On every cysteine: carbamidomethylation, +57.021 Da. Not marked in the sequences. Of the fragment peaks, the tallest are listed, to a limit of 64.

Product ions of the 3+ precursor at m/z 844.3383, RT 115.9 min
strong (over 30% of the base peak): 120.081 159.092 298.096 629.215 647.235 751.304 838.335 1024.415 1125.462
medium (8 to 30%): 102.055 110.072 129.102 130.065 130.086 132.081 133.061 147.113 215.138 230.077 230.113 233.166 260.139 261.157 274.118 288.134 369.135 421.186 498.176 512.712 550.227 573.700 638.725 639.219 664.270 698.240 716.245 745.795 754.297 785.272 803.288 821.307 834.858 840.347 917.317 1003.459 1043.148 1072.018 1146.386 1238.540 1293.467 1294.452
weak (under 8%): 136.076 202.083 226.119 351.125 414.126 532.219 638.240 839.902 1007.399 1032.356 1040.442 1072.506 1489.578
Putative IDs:
#1 HCAEMSSNN(deam)NFLTWSSNECNK 90%
#2 HCAEMSSNNN(deam)FLTWSSNECNK 5%
Modifications: deamidation on N9 | Monoisotopic mass: 2529.9948 Da | Backbone bonds with an ion: 19 of 20 | From protein: Regenerating islet-derived protein 4 (REG4, Q9BYZ8) | Precursor neutral mass: 2529.993 Da
What each peak is (first sequence):
147.113: y1
261.157: y2
421.186: y3
550.227: y4
664.270: y5
751.304: y6
838.335: y7
1024.415: y8
512.712: y8^2
1125.462: y9
1238.540: y10
298.096: b2
369.135: b3
498.176: b4
629.215: b5
716.245: b6
803.288: b7
917.317: b8
1032.356: b9
1146.386: b10
573.700: b10^2
1293.467: b11
647.235: b11^2
754.297: b13^2
129.102: y1-18
130.086: y1-17
532.219: y4-18
821.307: y7-17
1007.399: y8-17
351.125: b3-18
698.240: b6-18
785.272: b7-18
638.725: b11-17^2
1489.578: b13-18
745.795: b13-17^2
202.083: internal SN
215.138: internal LT
230.077: internal NN(deam)
260.139: internal TW-28
274.118: internal WS
288.134: internal TW
102.055: Imm-E
110.072: Imm-H
120.081: Imm-F
159.092: Imm-W

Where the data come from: Taxon: Homo sapiens. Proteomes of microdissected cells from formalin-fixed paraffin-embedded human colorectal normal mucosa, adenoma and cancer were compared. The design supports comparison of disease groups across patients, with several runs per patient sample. The sample: material: colorectal tissue, microdissected cells (FFPE); clinical group: adenoma. Proteins were subjected to digestion with trypsin. Dissociation method: HCD.